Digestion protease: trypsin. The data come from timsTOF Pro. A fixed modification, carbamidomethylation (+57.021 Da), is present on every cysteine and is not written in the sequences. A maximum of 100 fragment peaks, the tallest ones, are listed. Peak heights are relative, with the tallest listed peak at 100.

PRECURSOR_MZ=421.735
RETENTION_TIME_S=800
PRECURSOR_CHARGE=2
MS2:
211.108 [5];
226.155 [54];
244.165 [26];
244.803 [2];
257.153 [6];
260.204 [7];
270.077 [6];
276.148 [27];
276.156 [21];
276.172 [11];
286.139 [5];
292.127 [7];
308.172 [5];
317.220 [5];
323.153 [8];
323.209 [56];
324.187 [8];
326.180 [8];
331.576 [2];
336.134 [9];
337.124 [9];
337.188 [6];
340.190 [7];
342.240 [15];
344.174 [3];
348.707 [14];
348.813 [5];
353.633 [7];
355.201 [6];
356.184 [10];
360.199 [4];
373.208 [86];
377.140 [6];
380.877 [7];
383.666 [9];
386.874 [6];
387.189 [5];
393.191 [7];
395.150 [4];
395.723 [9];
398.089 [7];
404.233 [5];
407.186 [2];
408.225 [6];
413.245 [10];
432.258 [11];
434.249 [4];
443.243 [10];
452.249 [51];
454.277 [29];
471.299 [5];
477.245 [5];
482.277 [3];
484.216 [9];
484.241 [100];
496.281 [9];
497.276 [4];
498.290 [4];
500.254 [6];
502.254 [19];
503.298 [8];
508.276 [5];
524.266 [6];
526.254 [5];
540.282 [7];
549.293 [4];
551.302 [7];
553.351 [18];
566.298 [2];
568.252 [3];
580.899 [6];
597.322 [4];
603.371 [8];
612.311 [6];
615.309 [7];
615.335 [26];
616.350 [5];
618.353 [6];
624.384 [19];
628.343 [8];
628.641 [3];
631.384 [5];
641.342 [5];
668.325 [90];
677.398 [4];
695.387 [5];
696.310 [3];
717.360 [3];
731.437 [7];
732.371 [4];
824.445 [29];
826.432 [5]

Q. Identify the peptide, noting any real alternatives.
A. QVLEPKE (0.90)

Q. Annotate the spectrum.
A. 276.16 y2; 373.21 y3; 502.25 y4; 615.34 y5; 308.17 y5(2+); 355.20 y3-H2O; 356.18 y3-NH3; 484.24 y4-H2O; 597.32 y5-H2O; 348.71 y6-H2O(2+); 211.11 b2-NH3; 323.21 b3-H2O; 324.19 b3-NH3; 452.25 b4-H2O; 677.40 b6-H2O; 340.19 int LEP

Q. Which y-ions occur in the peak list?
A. y2, y3, y4 and y5.

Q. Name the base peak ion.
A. The peak at m/z 484.241 is the ion y4-H2O, which here means the last 4 residues (EPKE), charge 1+ after loss of water.